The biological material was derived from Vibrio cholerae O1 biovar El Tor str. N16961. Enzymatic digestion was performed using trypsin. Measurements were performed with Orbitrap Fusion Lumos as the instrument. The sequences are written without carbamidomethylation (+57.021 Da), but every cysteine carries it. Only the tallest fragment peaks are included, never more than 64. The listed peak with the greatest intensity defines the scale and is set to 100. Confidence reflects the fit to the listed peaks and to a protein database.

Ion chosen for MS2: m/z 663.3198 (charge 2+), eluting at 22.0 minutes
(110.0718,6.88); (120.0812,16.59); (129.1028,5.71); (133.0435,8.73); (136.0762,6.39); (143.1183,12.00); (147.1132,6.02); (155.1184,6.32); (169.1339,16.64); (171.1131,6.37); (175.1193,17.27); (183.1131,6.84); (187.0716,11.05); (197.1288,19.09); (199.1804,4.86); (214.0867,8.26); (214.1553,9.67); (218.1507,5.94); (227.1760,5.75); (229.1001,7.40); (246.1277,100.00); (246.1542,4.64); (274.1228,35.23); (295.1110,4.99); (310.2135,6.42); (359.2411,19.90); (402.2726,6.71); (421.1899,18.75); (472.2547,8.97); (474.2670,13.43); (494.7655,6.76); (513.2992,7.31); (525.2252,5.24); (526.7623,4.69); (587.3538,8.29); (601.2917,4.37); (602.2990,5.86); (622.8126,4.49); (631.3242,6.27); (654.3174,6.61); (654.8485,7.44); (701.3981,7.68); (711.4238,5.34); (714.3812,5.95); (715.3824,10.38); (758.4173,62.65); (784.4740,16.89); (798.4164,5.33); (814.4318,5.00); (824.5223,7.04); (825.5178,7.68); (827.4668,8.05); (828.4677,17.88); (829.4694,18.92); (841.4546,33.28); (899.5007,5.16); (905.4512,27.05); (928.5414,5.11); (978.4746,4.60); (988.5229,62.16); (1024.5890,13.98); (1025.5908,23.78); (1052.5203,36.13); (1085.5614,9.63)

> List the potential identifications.
* CLFM[Oxidation]GNLDALR | confident

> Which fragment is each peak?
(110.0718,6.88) none; (120.0812,16.59) Imm-F; (129.1028,5.71) none; (133.0435,8.73) a1; (136.0762,6.39) none; (143.1183,12.00) none; (147.1132,6.02) none; (155.1184,6.32) none; (169.1339,16.64) none; (171.1131,6.37) none; (175.1193,17.27) y1; (183.1131,6.84) none; (187.0716,11.05) none; (197.1288,19.09) none; (199.1804,4.86) none; (214.0867,8.26) none; (214.1553,9.67) none; (218.1507,5.94) none; (227.1760,5.75) none; (229.1001,7.40) none; (246.1277,100.00) a2; (246.1542,4.64) none; (274.1228,35.23) b2; (295.1110,4.99) internal-FM[Oxidation]; (310.2135,6.42) none; (359.2411,19.90) y3; (402.2726,6.71) none; (421.1899,18.75) b3; (472.2547,8.97) none; (474.2670,13.43) y4; (494.7655,6.76) y9-CH4SO++; (513.2992,7.31) none; (525.2252,5.24) none; (526.7623,4.69) y9++; (587.3538,8.29) y5; (601.2917,4.37) none; (602.2990,5.86) none; (622.8126,4.49) none; (631.3242,6.27) p-CH4SO++; (654.3174,6.61) p-H2O++; (654.8485,7.44) none; (701.3981,7.68) y6; (711.4238,5.34) none; (714.3812,5.95) none; (715.3824,10.38) none; (758.4173,62.65) y7; (784.4740,16.89) none; (798.4164,5.33) none; (814.4318,5.00) none; (824.5223,7.04) none; (825.5178,7.68) none; (827.4668,8.05) none; (828.4677,17.88) none; (829.4694,18.92) none; (841.4546,33.28) y8-CH4SO; (899.5007,5.16) none; (905.4512,27.05) y8; (928.5414,5.11) none; (978.4746,4.60) none; (988.5229,62.16) y9-CH4SO; (1024.5890,13.98) none; (1025.5908,23.78) none; (1052.5203,36.13) y9; (1085.5614,9.63) none
Probably mixed in: EGIPVLLEPEAR, 2+, precursor 661.87. Ions: 187.07 b2 | 246.15 y2 | 472.25 y4 | 601.29 y5 | 714.38 y6 | 827.47 y7